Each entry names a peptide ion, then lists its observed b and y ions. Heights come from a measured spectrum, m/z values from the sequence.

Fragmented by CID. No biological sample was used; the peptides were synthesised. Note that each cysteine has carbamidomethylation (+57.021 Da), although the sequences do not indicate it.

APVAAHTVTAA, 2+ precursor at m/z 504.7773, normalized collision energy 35
161.092 6 y2
169.097 4 b2
262.140 11 y3
268.166 5 b3
274.153 1 b6++
300.161 1 y6++
324.677 2 b7++
339.203 5 b4
361.208 1 y4
374.211 3 b8++
410.240 3 b5
420.732 4 y9++
424.735 31 b9++
460.253 100 b10++
462.256 4 y5
469.259 29 y10++
547.299 3 b6
599.315 4 y6
648.346 2 b7
670.352 5 y7
741.389 12 y8
747.415 27 b8
840.457 6 y9
848.462 22 b9
919.500 3 b10
937.510 1 y10

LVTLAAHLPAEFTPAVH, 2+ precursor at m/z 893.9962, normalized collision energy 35
255.145 1 y2
314.207 1 b3
326.182 1 y3
410.258 1 b8++
423.235 23 y4
427.292 1 b4
436.219 1 y8++
458.784 1 b9++
494.303 1 b10++
498.329 3 b5
524.283 7 y5
541.287 1 y10++
558.824 1 b11++
569.366 5 b6
609.817 2 y11++
632.358 2 b12++
645.336 2 y12++
671.351 6 y6
680.854 2 y13++
682.882 7 b13++
706.425 24 b7
731.409 4 b14++
737.396 4 y14++
766.927 7 b15++
787.920 15 y15++
800.394 3 y7
816.461 3 b16++
819.509 85 b8
837.454 3 y16++
871.431 6 y8
916.561 2 b9
968.484 100 y9
987.599 4 b10
1081.568 26 y10
1116.641 14 b11
1218.627 31 y11
1263.710 12 b12
1289.664 15 y12
1360.701 6 y13
1364.757 33 b13
1461.810 1 b14
1473.785 1 y14
1532.847 9 b15
1574.833 1 y15
1631.916 36 b16

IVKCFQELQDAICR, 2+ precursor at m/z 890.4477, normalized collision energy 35
335.150 7 y2
341.255 1 b3
438.224 1 y7++
448.234 5 y3
453.231 1 b7++
501.285 10 b4
502.745 1 y8++
509.773 1 b8++
519.271 30 y4
573.802 1 b9++
631.316 2 b10++
634.298 18 y5
640.309 1 y10++
648.354 4 b5
720.324 4 y11++
723.376 1 b12++
762.356 21 y6
776.412 9 b6
784.371 100 y12++
803.392 1 b13++
833.906 11 y13++
875.440 21 y7
905.455 4 b7
1004.483 22 y8
1018.539 10 b8
1132.542 17 y9
1146.598 7 b9
1261.625 21 b10
1279.610 27 y10
1332.662 4 b11
1439.641 30 y11
1445.746 6 b12
1567.736 4 y12
1605.776 2 b13

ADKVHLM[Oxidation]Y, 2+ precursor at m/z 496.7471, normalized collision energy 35
182.081 9 y1
187.071 5 b2
276.150 1 b5++
290.133 1 y4++
315.166 4 b3
329.117 36 y2
332.692 6 b6++
339.668 1 y5++
403.715 49 y6++
406.210 100 b7++
414.235 22 b4
442.201 38 y3
461.229 17 y7++
551.294 45 b5
579.260 30 y4
664.378 39 b6
678.328 24 y5
806.423 12 y6
811.413 13 b7
921.450 2 y7

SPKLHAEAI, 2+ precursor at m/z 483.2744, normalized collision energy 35
132.102 1 y1
185.092 2 b2
203.139 6 y2
282.169 1 b5++
313.187 1 b3
317.687 6 b6++
327.184 1 y6++
332.182 1 y3
382.208 40 b7++
391.232 9 y7++
403.219 3 y4
417.727 100 b8++
426.271 8 b4
439.758 5 y8++
540.278 3 y5
563.330 10 b5
634.367 7 b6
653.362 2 y6
763.410 9 b7
781.457 3 y7
834.447 3 b8
878.509 1 y8

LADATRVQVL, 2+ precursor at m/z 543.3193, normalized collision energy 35
185.128 4 b2
231.170 11 y2
300.155 5 b3
307.703 1 y5++
314.674 1 b6++
358.227 1 y6++
359.229 5 y3
364.208 1 b7++
371.193 2 b4
428.238 18 b8++
451.259 2 y8++
458.297 4 y4
472.240 2 b5
477.772 100 b9++
486.777 7 y9++
614.398 5 y5
628.341 8 b6
715.446 9 y6
727.410 13 b7
786.483 4 y7
855.468 34 b8
901.510 18 y8
954.537 5 b9
972.547 1 y9

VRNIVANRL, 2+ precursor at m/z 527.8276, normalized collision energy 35
237.145 2 y4++
242.156 2 b4++
256.177 23 b2
286.679 1 y5++
288.203 5 y2
291.690 1 b5++
327.208 4 b6++
343.221 5 y6++
370.220 16 b3
384.230 2 b7++
400.243 1 y7++
402.246 9 y3
462.280 78 b8++
473.283 44 y4
478.293 11 y8++
483.304 24 b4
572.352 59 y5
582.372 56 b5
653.409 33 b6
685.436 30 y6
767.452 28 b7
799.478 100 y7
923.553 1 b8

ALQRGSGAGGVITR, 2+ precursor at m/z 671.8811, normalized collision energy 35
276.167 6 y2
313.187 3 b3
337.203 1 y7++
371.204 2 b8++
389.251 8 y3
409.230 3 y9++
428.225 5 b10++
469.288 19 b4
477.759 4 b11++
488.319 3 y4
515.791 9 y11++
526.310 6 b5
534.301 2 b12++
545.341 9 y5
579.821 7 y12++
584.825 6 b13++
602.362 25 y6
613.342 7 b6
636.363 7 y13++
673.399 1 y7
730.421 24 y8
741.400 7 b8
798.422 5 b9
817.453 18 y9
855.443 17 b10
874.474 100 y10
954.512 44 b11
1030.575 1 y11
1067.596 26 b12
1168.643 20 b13

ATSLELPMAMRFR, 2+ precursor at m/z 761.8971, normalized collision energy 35
260.124 4 b3
322.187 7 y2
373.208 5 b4
406.207 4 y6++
454.733 28 y7++
478.288 5 y3
502.251 20 b5
511.275 100 y8++
575.797 15 y9++
601.307 9 b11++
609.329 7 y4
615.335 18 b6
632.339 24 y10++
675.855 33 y11++
680.366 10 y5
712.388 10 b7
726.379 27 y12++
811.407 8 y6
843.428 4 b8
908.459 73 y7
914.465 3 b9
1021.543 17 y8
1045.506 2 b10
1150.586 7 y9
1201.607 13 b11
1263.670 2 y10
1348.675 20 b12
1350.702 2 y11

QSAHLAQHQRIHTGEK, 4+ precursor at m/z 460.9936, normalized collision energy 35
147.113 16 y1
216.098 1 b2
217.616 2 y4++
269.143 1 b5++
276.155 1 y2
286.145 2 y5++
287.135 2 b3
323.514 1 y8+++
333.177 4 y3
342.687 3 y6++
369.200 31 y9+++
411.886 4 y10+++
420.738 13 y7++
424.194 9 b4
424.230 9 b11+++
434.225 19 y4
435.565 54 y11+++
437.220 6 b8++
469.917 1 b12+++
473.260 100 y12+++
484.767 46 y8++
501.249 3 b9++
518.946 33 y13+++
537.278 1 b5
542.625 51 y14+++
553.297 56 y9++
565.620 37 b15+++
571.283 45 y5
571.636 45 y15+++
579.300 1 b10++
617.326 68 y10++
635.842 3 b11++
652.845 63 y11++
684.367 3 y6
709.387 10 y12++
736.374 1 b7
783.406 1 b14++
813.435 1 y14++
840.469 1 y7
847.927 1 b15++
1105.586 1 y9

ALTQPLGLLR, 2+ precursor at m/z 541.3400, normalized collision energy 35
175.119 1 y1
185.128 5 b2
286.176 8 b3
286.200 8 y5++
288.203 7 y2
334.726 2 y6++
398.756 4 y7++
401.287 2 y3
414.235 13 b4
449.279 66 y8++
458.309 7 y4
505.821 2 y9++
511.287 1 b5
571.393 2 y5
624.372 4 b6
668.445 100 y6
681.393 1 b7
794.477 5 b8
796.504 13 y7
897.552 18 y8
907.561 3 b9

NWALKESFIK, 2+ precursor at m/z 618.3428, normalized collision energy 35
260.197 5 y2
301.130 32 b2
312.174 1 y5++
371.698 2 b6++
372.167 37 b3
376.221 16 y6++
407.265 8 y3
415.214 2 b7++
432.763 1 y7++
468.282 11 y8++
485.251 11 b4
488.748 5 b8++
494.297 23 y4
561.321 28 y9++
623.340 15 y5
742.388 14 b6
751.435 44 y6
829.420 5 b7
864.519 54 y7
935.556 100 y8
976.489 16 b8
1089.573 24 b9

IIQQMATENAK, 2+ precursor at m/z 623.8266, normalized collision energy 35
218.150 3 y2
227.175 12 b2
317.164 1 y6++
332.193 14 y3
355.234 18 b3
461.235 24 y4
483.293 17 b4
510.743 100 y9++
562.283 46 y5
567.285 9 y10++
614.333 67 b5
633.320 58 y6
685.370 22 b6
764.361 40 y7
786.418 8 b7
892.419 63 y8
915.460 10 b8
1020.478 48 y9
1029.503 6 b9
1100.541 9 b10
1133.562 2 y10